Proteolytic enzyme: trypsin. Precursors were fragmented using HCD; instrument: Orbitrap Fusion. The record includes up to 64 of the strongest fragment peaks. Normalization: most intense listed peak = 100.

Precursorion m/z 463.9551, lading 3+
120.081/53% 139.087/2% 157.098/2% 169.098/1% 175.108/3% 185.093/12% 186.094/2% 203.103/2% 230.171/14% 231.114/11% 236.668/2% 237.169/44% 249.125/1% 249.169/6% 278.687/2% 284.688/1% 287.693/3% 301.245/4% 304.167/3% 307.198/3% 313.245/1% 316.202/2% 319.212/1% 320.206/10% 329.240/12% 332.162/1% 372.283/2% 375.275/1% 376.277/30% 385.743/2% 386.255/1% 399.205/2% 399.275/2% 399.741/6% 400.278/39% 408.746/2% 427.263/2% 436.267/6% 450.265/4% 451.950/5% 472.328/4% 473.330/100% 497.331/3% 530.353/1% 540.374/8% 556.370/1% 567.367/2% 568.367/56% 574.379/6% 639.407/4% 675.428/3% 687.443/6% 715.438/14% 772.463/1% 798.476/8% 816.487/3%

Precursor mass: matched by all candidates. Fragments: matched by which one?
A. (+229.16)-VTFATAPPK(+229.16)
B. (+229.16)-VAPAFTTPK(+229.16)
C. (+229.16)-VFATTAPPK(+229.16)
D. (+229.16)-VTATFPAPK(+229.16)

B; (+229.16)-VAPAFTTPK(+229.16).

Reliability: 99%
Peak assignments:
* 120.081 = Imm-F
* 169.098 = internal AP
* 175.108 = internal TT-CO
* 185.093 = internal TT-H2O
* 203.103 = internal TT
* 230.171 = tag ion
* 231.114 = internal FT-H2O
* 237.169 = y2²⁺
* 249.125 = internal FT
* 278.687 = y3-H2O²⁺
* 287.693 = y3²⁺
* 301.245 = a1
* 329.240 = b1
* 372.283 = a2
* 376.277 = y1
* 400.278 = b2
* 473.330 = y2
* 497.331 = b3
* 540.374 = a4
* 556.370 = y3-H2O
* 568.367 = b4
* 574.379 = y3
* 675.428 = y4
* 687.443 = a5
* 715.438 = b5
* 798.476 = b6-H2O
* 816.487 = b6